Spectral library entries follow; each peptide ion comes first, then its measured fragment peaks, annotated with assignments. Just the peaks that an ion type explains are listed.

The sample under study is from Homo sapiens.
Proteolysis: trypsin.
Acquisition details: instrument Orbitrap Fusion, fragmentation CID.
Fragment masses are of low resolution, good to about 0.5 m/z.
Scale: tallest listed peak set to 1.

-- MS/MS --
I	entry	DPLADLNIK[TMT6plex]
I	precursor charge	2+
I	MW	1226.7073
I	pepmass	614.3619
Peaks
326.14:0.17 [b3]
376.27:1.00 [y1]
377.28:0.05 [y1 isotope]
397.15:0.27 [b4]
489.33:0.38 [y2]
490.34:0.04 [y2 isotope]
508.30:0.10 [y7++]
512.21:0.20 [b5]
513.25:0.05 [b5 isotope]
586.31:0.04 [y3-NH3]
603.35:0.56 [y3]
604.18:0.07 [y3 isotope]
605.66:0.75 [precursor-H2O++]
625.25:0.38 [b6]
626.16:0.05 [b6 isotope]
716.43:0.24 [y4]
721.39:0.03 [b7-H2O]
722.27:0.11 [b7-NH3]
739.37:0.28 [b7]
740.26:0.06 [b7 isotope]
831.44:0.58 [y5]
832.55:0.06 [y5 isotope]
835.35:0.08 [b8-NH3]
852.36:0.61 [b8]
853.29:0.08 [b8 isotope]
902.50:0.28 [y6]
Confidence in the match: 99%